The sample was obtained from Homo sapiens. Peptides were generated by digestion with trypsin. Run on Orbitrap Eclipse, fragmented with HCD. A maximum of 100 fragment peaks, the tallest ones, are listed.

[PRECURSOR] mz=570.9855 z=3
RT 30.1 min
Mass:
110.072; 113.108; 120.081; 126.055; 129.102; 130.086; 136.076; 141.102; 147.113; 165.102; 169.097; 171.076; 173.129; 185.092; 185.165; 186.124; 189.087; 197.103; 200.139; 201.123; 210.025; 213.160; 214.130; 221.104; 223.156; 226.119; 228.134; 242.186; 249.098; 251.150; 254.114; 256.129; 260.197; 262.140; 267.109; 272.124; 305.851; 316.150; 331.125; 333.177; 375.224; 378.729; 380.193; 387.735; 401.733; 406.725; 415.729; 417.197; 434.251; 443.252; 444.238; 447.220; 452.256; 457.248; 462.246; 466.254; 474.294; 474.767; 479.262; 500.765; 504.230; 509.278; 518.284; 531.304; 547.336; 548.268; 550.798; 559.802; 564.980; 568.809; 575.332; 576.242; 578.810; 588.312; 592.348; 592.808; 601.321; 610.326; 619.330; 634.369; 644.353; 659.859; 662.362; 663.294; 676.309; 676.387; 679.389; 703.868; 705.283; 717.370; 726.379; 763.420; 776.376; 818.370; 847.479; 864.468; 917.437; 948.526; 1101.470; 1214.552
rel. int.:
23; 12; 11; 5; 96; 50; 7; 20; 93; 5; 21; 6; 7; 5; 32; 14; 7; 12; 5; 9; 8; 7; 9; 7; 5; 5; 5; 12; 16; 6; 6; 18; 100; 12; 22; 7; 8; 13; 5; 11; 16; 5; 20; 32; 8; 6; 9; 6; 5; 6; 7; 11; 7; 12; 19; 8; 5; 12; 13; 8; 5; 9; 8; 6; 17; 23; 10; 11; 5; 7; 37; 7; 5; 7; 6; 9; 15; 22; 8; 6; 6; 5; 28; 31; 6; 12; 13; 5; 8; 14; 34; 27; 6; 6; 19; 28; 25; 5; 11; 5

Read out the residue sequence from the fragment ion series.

The precursor, m/z 570.9855 with charge state 3+, has neutral mass 1709.935 Da.

The y series goes from the C-terminus, and its starting value is water plus a proton (19.018):
y1 147.113: +128.095 = K
y2 260.197: +113.084 = L/I
y3 375.224: +115.027 = D
y4 474.294: +99.070 = V
y6 676.387: +202.093 = a gap that may be A + M, or T + T (this step gives no order)
y7 763.420: +87.033 = S
y8 864.468: +101.048 = T
Between the last y ion and the whole peptide (MH+): 846.47 = a stretch of undetermined residues

Reading the b ions from the N-terminus, with a proton (1.007) as the start:
b2 214.130: +213.123 = a gap that may be G + R, or N + V (this step gives no order)
b4 462.246: +248.116 = a gap that may be F + T (this step gives no order)
b5 575.332: +113.086 = L/I
b6 662.362: +87.030 = S
b7 847.479: +185.117 = K(+57.02)
b8 948.526: +101.047 = T

Combined: <213.123><248.116>LSK(cam)TS<202.093>VDLK. These steps give only the mass of each gap. L stands for leucine or isoleucine, which have the same mass.

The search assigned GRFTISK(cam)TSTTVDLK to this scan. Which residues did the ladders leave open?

213.123 Da is GR, whose residues add up to 213.123.
248.116 Da is FT, whose residues add up to 248.116.
202.093 Da is TT, whose residues add up to 202.095.
Whole peptide: calculated 1709.931 Da, measured 1709.935.

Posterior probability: 0.90
Ions assigned: 260.197 -> y2, 129.102 -> y1-H2O, 147.113 -> y1, 130.086 -> y1-NH3, 575.332 -> b5, 726.379 -> b13(2+), 864.468 -> y8, 662.362 -> b6, 763.420 -> y7, 610.326 -> b11-H2O(2+), 462.246 -> b4, 847.479 -> b7, 547.336 -> a5, 375.224 -> y3, 717.370 -> b13-H2O(2+), 316.150 -> internal-TVD, 676.387 -> y6, 474.767 -> b8(2+), 197.103 -> b2-NH3, 242.186 -> y2-H2O, 559.802 -> b10-H2O(2+), 120.081 -> immonium F, 214.130 -> b2, 201.123 -> internal-IS, 415.729 -> b7-NH3(2+), 509.278 -> b9-H2O(2+), 619.330 -> b11(2+), 466.254 -> b8-NH3(2+), 518.284 -> b9(2+), 568.809 -> b10(2+), 189.087 -> internal-TS, 173.129 -> internal-IS-CO, 444.238 -> b4-H2O, 417.197 -> internal-TTVD, 644.353 -> b6-H2O, 171.076 -> internal-TS-H2O, 634.369 -> a6, 434.251 -> a4, 474.294 -> y4, 564.980 -> precursor-H2O(3+), 948.526 -> b8, 659.859 -> b12-H2O(2+)